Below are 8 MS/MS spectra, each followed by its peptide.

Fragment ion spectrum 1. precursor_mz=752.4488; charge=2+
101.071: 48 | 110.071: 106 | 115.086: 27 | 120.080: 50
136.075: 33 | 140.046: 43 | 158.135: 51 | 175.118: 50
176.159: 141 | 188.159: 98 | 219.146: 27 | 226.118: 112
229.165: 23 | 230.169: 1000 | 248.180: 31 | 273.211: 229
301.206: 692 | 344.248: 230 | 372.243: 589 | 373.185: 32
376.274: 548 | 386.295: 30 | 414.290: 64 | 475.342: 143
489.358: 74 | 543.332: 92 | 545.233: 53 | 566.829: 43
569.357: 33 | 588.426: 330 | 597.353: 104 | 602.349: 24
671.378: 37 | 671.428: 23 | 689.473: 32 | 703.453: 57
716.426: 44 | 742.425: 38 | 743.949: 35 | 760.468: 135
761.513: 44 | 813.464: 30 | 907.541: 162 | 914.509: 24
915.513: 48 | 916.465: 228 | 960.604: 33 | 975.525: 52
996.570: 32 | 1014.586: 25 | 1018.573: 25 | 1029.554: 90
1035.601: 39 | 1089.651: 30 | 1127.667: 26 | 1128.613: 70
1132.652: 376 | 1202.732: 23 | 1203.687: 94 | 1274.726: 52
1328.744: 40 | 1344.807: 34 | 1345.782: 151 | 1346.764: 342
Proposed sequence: (+229.16)-AAPQFGDLVK(+229.16)
Confidence in the match: 0.99
Peak identities: 101.071 = Imm-Q, 120.080 = Imm-F, 226.118 = int. PQ, 230.169 = whole tag, 273.211 = a1, 301.206 = b1, 344.248 = a2, 372.243 = b2, 373.185 = int. PQF, 376.274 = y1, 475.342 = y2, 545.233 = int. PQFGD, 566.829 = y8²⁺, 569.357 = a4, 588.426 = y3, 597.353 = b4, 602.349 = y9²⁺, 703.453 = y4, 760.468 = y5, 907.541 = y6, 916.465 = b7, 1018.573 = y7-NH3, 1029.554 = b8, 1035.601 = y7, 1128.613 = b9, 1132.652 = y8, 1203.687 = y9

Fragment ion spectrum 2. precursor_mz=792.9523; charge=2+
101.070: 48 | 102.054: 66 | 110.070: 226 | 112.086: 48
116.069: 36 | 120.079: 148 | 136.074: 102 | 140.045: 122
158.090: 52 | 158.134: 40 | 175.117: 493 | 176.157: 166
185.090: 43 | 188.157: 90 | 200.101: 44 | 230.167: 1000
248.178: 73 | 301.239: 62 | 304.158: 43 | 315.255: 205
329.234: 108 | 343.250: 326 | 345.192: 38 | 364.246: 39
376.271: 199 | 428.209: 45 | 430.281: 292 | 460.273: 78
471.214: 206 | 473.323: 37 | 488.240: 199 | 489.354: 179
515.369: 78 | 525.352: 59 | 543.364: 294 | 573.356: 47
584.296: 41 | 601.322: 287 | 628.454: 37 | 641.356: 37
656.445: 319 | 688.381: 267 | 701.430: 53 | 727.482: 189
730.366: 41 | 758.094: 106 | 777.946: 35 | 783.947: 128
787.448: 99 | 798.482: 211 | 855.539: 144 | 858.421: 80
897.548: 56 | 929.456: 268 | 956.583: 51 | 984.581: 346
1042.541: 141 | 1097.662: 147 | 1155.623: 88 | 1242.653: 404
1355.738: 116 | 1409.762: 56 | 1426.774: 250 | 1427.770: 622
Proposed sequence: (+229.16)-LSLIAQELPSER
Confidence in the match: 0.90
Peak identities: 101.070 = Imm-Q, 102.054 = Imm-E, 112.086 = Imm-R-NH3, 158.090 = y1-NH3, 175.117 = y1, 185.090 = int. PS, 200.101 = int. AQ, 230.167 = whole tag, 304.158 = y2, 315.255 = a1, 343.250 = b1, 430.281 = b2, 471.214 = y4-NH3, 488.240 = y4, 515.369 = a3, 525.352 = b3-H2O, 543.364 = b3, 584.296 = y5-NH3, 601.322 = y5, 628.454 = a4, 656.445 = b4, 727.482 = b5, 730.366 = y6, 783.947 = precursor-H2O²⁺, 855.539 = b6, 858.421 = y7, 929.456 = y8, 956.583 = a7, 984.581 = b7, 1042.541 = y9, 1097.662 = b8, 1155.623 = y10, 1242.653 = y11

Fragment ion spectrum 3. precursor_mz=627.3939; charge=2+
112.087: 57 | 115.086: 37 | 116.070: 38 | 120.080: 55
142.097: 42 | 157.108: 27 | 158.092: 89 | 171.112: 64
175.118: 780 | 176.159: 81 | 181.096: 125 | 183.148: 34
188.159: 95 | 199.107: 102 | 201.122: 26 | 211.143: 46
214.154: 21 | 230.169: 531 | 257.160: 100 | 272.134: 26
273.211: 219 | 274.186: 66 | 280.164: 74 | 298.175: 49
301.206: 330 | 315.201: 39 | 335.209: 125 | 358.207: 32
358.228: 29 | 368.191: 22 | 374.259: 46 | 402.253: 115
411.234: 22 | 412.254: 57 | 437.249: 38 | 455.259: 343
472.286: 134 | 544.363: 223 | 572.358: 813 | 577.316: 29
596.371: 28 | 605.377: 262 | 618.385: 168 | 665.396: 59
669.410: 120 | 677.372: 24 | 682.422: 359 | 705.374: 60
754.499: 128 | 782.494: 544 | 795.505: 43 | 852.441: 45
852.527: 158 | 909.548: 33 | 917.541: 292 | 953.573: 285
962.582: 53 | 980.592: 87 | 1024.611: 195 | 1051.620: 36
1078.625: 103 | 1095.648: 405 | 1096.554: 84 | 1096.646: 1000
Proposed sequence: (+229.16)-ATGLPLPTVR
Confidence in the match: 0.99
Peak identities: 112.087 = Imm-R-NH3, 157.108 = y1-H2O, 158.092 = y1-NH3, 171.112 = int. GL, 175.118 = y1, 181.096 = int. PT-H2O, 183.148 = int. LP-CO, 199.107 = int. PT, 201.122 = int. TV, 211.143 = int. LP, 230.169 = whole tag, 257.160 = y2-NH3, 273.211 = a1, 274.186 = y2, 280.164 = int. PTV-H2O, 298.175 = int. PTV, 301.206 = b1, 358.207 = y3-NH3, 374.259 = a2, 402.253 = b2, 455.259 = y4-NH3, 472.286 = y4, 544.363 = a4, 572.358 = b4, 618.385 = precursor-H2O²⁺, 665.396 = y6-NH3, 669.410 = b5, 682.422 = y6, 754.499 = a6, 782.494 = b6, 795.505 = y7, 852.527 = y8, 953.573 = y9, 962.582 = b8-H2O, 980.592 = b8

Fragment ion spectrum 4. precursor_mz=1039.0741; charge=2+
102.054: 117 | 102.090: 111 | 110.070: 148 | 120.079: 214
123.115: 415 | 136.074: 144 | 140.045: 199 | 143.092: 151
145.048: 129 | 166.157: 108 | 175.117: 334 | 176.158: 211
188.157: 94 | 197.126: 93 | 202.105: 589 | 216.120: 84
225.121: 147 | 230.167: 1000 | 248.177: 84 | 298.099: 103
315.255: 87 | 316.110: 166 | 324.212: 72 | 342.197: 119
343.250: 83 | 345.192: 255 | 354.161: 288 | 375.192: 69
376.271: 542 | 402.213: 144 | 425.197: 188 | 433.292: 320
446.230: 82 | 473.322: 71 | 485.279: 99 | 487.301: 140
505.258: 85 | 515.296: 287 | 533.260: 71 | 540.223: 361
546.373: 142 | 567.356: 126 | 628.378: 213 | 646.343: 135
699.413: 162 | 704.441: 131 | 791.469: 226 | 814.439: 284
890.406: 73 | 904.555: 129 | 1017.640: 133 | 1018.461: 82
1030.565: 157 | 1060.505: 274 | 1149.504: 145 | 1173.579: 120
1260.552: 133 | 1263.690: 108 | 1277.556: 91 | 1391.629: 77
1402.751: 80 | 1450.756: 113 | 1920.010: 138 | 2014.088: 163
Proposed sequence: (+229.16)-DGLLADMDIISGTLGK(+229.16)
Confidence in the match: 0.99
Peak identities: 230.167 = whole tag, 342.197 = int. DII, 345.192 = b1, 376.271 = y1, 402.213 = b2, 433.292 = y2, 487.301 = a3, 515.296 = b3, 546.373 = y3, 628.378 = b4, 699.413 = b5, 704.441 = y5, 791.469 = y6, 814.439 = b6, 904.555 = y7, 1017.640 = y8, 1030.565 = precursor-NH3²⁺, 1060.505 = b8, 1173.579 = b9, 1263.690 = y10

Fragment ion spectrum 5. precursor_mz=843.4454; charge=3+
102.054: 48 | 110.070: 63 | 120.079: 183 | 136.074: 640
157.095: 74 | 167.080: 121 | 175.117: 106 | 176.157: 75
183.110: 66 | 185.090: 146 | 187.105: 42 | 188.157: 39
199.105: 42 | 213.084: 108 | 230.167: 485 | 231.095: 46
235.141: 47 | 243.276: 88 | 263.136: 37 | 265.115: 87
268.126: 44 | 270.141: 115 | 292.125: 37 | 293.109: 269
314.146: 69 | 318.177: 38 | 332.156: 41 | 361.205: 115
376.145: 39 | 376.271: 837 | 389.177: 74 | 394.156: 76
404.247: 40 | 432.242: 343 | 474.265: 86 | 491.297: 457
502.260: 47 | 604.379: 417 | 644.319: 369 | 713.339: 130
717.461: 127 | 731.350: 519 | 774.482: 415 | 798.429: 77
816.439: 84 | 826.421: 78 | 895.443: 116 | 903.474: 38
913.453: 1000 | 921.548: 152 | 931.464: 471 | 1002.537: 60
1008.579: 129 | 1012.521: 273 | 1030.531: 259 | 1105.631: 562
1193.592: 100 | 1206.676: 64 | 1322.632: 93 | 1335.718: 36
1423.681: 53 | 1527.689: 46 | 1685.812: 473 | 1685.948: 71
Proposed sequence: (+229.16)-MAPDSISVYETPSFGLLDK(+229.16)
Confidence in the match: 0.99
Peak identities: 102.054 = Imm-E, 120.079 = Imm-F, 136.074 = Imm-Y, 157.095 = int. PS-CO, 167.080 = int. PS-H2O, 185.090 = int. PS, 187.105 = int. SV, 199.105 = int. TP, 213.084 = int. PD, 230.167 = whole tag, 231.095 = int. ET, 235.141 = int. VY-CO, 263.136 = int. VY, 265.115 = int. YE-CO, 292.125 = int. SFG, 293.109 = int. YE, 314.146 = int. PSF-H2O, 318.177 = int. FGL, 332.156 = int. PSF, 361.205 = b1, 376.145 = int. YET-H2O, 376.271 = y1, 389.177 = int. PSFG, 394.156 = int. YET, 404.247 = a2, 432.242 = b2, 474.265 = y2-NH3, 491.297 = y2, 502.260 = int. PSFGL, 604.379 = y3, 644.319 = b4, 713.339 = b5-H2O, 717.461 = y4, 731.350 = b5, 774.482 = y5, 826.421 = b6-H2O, 903.474 = a7, 913.453 = b7-H2O, 921.548 = y6, 931.464 = b7, 1002.537 = a8, 1008.579 = y7, 1012.521 = b8-H2O, 1030.531 = b8, 1105.631 = y8, 1193.592 = b9, 1206.676 = y9, 1322.632 = b10, 1335.718 = y10, 1423.681 = b11

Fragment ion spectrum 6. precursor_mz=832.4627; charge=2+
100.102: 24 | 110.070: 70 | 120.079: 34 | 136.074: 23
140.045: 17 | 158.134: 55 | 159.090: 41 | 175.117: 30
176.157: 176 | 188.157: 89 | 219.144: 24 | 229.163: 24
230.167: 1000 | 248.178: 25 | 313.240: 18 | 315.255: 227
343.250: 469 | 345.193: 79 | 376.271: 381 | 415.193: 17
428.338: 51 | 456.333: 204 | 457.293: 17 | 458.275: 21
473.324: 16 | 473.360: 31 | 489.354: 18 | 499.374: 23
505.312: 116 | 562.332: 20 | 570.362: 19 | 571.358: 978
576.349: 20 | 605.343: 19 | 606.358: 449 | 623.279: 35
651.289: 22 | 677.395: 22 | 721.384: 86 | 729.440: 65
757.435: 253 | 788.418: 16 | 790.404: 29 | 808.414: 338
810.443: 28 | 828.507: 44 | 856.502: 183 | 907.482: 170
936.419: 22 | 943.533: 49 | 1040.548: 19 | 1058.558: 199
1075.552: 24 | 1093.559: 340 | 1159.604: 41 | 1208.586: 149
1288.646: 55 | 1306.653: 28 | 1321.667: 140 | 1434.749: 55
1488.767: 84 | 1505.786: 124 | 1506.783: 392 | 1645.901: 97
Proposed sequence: (+229.16)-LLDWVSDTEK(+229.16)
Confidence in the match: 0.99
Peak identities: 159.090 = Imm-W, 230.167 = whole tag, 315.255 = a1, 343.250 = b1, 376.271 = y1, 415.193 = int. LDW, 428.338 = a2, 456.333 = b2, 505.312 = y2, 571.358 = b3, 606.358 = y3, 721.384 = y4, 729.440 = a4, 757.435 = b4, 790.404 = y5-H2O, 808.414 = y5, 828.507 = a5, 856.502 = b5, 907.482 = y6, 943.533 = b6, 1040.548 = b7-H2O, 1058.558 = b7, 1075.552 = y7-H2O, 1093.559 = y7, 1159.604 = b8, 1208.586 = y8, 1288.646 = b9, 1321.667 = y9

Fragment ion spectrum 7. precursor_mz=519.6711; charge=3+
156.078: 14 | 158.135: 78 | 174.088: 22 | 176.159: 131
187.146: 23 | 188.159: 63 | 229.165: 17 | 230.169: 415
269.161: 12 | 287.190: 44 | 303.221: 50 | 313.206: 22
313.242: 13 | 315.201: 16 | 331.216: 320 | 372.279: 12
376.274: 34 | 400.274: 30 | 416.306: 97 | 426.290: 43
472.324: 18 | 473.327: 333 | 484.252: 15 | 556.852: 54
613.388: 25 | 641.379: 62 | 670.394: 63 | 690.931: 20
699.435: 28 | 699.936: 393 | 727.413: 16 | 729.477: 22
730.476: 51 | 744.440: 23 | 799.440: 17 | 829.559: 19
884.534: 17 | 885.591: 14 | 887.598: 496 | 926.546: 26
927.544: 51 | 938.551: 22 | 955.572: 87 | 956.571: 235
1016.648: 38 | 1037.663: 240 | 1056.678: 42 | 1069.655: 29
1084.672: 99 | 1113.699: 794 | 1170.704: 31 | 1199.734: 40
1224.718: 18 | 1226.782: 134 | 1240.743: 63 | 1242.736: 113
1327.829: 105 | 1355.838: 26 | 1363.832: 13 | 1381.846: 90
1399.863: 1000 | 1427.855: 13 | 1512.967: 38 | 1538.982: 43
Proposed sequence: (+229.16)-TIPEGK(+229.16)PK(+229.16)
Confidence in the match: 0.99
Peak identities: 230.169 = whole tag, 303.221 = a1, 331.216 = b1, 376.274 = y1, 416.306 = a2, 426.290 = b2-H2O, 473.327 = y2, 641.379 = int. PEGK(+229.16), 670.394 = b4, 727.413 = b5, 887.598 = y4, 1016.648 = y5, 1056.678 = a6, 1084.672 = b6, 1113.699 = y6, 1226.782 = y7

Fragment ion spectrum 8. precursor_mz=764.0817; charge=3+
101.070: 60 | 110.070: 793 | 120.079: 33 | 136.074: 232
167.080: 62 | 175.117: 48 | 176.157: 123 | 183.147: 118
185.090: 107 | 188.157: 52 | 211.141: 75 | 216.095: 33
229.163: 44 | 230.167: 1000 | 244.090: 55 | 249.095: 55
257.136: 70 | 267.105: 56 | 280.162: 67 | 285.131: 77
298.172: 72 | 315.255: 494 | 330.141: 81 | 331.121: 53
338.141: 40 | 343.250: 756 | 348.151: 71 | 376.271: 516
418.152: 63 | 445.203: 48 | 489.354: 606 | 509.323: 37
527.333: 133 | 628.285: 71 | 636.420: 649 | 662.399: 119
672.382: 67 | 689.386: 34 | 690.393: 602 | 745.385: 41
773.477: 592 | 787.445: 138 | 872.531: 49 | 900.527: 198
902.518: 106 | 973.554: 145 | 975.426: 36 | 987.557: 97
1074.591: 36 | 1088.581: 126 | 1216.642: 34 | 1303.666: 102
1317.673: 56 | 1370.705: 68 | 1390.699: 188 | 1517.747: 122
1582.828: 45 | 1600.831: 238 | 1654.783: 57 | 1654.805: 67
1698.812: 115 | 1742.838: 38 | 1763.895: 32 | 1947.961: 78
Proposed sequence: (+229.16)-IPSYPISSQDAEHFLK(+229.16)
Confidence in the match: 0.99
Peak identities: 101.070 = Imm-Q, 110.070 = Imm-H, 120.079 = Imm-F, 136.074 = Imm-Y, 167.080 = int. PS-H2O, 183.147 = int. PI-CO, 185.090 = int. PS, 211.141 = int. PI, 216.095 = int. SQ, 230.167 = whole tag, 244.090 = int. QD, 249.095 = int. EH-H2O, 257.136 = int. HF-CO, 267.105 = int. EH, 280.162 = int. PIS-H2O, 285.131 = int. HF, 298.172 = int. PIS, 315.255 = a1, 330.141 = int. PSY-H2O, 331.121 = int. SQD, 338.141 = int. AEH, 343.250 = b1, 348.151 = int. PSY, 376.271 = y1, 418.152 = int. SSQD, 445.203 = int. PSYP, 489.354 = y2, 509.323 = b3-H2O, 527.333 = b3, 628.285 = int. PISSQD, 636.420 = y3, 662.399 = a4, 672.382 = b4-H2O, 690.393 = b4, 773.477 = y4, 787.445 = b5, 872.531 = a6, 900.527 = b6, 902.518 = y5, 973.554 = y6, 987.557 = b7, 1074.591 = b8, 1088.581 = y7, 1216.642 = y8, 1303.666 = y9, 1317.673 = b10, 1370.705 = b11-H2O, 1390.699 = y10, 1517.747 = b12, 1582.828 = y12-H2O, 1600.831 = y12, 1654.805 = b13, 1763.895 = y13, 1947.961 = y15

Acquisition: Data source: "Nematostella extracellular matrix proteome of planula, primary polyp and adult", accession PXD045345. The biological material was derived from Nematostella vectensis. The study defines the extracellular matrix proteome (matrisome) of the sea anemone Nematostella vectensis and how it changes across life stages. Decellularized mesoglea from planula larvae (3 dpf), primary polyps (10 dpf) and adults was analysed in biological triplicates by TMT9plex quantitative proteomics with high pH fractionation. Digestion: trypsin. Spectrometer: Q Exactive.